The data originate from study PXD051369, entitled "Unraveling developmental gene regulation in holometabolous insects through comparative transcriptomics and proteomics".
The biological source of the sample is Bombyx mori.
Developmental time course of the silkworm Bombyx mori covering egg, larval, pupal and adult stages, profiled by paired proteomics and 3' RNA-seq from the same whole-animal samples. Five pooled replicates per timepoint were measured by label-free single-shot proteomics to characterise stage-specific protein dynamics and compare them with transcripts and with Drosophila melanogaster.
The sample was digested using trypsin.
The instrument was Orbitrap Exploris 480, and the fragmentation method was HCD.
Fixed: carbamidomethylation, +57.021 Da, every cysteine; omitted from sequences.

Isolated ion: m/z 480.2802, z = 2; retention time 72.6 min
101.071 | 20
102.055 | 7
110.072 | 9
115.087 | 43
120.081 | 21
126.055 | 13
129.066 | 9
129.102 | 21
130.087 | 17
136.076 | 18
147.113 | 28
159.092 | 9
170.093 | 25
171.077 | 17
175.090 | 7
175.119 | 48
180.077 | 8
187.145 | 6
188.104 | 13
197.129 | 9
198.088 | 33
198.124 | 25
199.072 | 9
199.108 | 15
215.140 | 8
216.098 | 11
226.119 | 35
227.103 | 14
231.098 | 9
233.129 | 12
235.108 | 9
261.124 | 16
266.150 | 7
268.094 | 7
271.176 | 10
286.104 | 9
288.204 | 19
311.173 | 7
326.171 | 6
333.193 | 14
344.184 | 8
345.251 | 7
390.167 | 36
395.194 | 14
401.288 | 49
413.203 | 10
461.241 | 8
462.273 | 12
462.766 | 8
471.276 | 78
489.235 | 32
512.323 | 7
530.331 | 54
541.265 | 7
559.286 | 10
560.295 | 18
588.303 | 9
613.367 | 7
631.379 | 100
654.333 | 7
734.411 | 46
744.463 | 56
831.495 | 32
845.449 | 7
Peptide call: QSLTELIR (0.99)
PTMs: none | Mass error: +1.1 ppm
Matched peaks:
| m/z | ion |
|---|---|
| 175.12 | y1+ |
| 288.20 | y2+ |
| 401.29 | y3+ |
| 530.33 | y4+ |
| 631.38 | y5+ |
| 744.46 | y6+ |
| 831.50 | y7+ |
| 216.10 | b2+ |
| 271.18 | y2-NH3+ |
| 512.32 | y4-H2O+ |
| 613.37 | y5-H2O+ |
| 198.09 | b2-H2O+ |
| 199.07 | b2-NH3+ |
| 311.17 | b3-H2O+ |
| 413.20 | b4-NH3+ |
| 541.27 | b5-H2O+ |
| 101.07 | a1+ |
| 188.10 | a2+ |
| 471.28 | precursor-H2O++ |
| 187.15 | internal-LT-CO |
| 197.13 | internal-LT-H2O |
| 215.14 | internal-LT |
| 231.10 | internal-TE |
| 326.17 | internal-LTE-H2O |
| 344.18 | internal-LTE |
| 102.06 | Imm-E |